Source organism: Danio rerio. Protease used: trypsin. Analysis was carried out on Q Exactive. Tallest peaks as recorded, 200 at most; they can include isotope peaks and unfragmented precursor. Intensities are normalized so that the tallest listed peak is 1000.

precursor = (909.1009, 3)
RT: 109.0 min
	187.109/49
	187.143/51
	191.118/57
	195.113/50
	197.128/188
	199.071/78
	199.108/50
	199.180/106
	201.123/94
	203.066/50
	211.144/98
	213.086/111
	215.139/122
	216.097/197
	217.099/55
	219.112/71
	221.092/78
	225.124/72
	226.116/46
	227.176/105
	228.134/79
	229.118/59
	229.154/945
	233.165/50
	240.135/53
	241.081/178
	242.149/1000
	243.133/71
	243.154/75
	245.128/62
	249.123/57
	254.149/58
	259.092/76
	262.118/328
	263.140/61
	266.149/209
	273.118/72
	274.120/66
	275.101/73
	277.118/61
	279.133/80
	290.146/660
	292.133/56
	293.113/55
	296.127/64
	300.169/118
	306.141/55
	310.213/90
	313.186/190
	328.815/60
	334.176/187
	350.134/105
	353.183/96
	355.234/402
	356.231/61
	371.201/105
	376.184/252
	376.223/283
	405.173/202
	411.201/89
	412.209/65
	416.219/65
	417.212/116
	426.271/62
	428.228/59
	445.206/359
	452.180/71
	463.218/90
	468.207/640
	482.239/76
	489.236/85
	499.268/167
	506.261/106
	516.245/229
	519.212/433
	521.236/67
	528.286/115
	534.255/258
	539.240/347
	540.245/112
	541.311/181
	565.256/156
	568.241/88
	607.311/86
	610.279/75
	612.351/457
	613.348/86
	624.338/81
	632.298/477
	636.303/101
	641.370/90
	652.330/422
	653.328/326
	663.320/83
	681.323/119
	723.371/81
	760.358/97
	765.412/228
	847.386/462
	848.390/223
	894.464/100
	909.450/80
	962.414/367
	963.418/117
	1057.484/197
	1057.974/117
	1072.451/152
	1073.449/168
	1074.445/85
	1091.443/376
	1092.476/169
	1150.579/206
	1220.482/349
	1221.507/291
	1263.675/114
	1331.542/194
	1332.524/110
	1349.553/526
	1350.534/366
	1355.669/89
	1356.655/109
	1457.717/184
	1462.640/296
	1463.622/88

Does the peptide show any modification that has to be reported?
No, none.

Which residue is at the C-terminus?
Arginine, i.e. R.

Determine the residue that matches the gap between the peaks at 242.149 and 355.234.
Here the gap is 113.085, a match for leucine or isoleucine (L/I) with its residue mass of 113.084.

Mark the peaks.
b(2)-NH3 225.124, b(2) 242.149, b(2) isotope 243.154, int(APP) 266.149, y(2)-NH3 273.118, y(2) 290.146, int(PPAS) 353.183, b(3) 355.234, y(3) 405.173, int(QLW) 428.228, int(PPASD) 468.207, int(QLWA) 499.268, y(4) 519.212, b(4) 541.311, b(5) 612.351, y(5) 632.298, y(6) 760.358, y(7) 847.386, y(7) isotope 848.390, y(8) 962.414, y(8) isotope 963.418, y(19) 2+ 1057.484, y(9)-H2O 1073.449, y(9)-H2O isotope 1074.445, y(9) 1091.443, b(11) 1150.579, y(10) 1220.482, b(12) 1263.675, y(11)-H2O 1331.542, y(11)-NH3 1332.524, y(11) 1349.553, y(12) 1462.640

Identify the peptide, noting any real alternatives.
LQLWAPPASDALIEEEDSQLNDDR [very strong]

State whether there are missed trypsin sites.
Count: 0.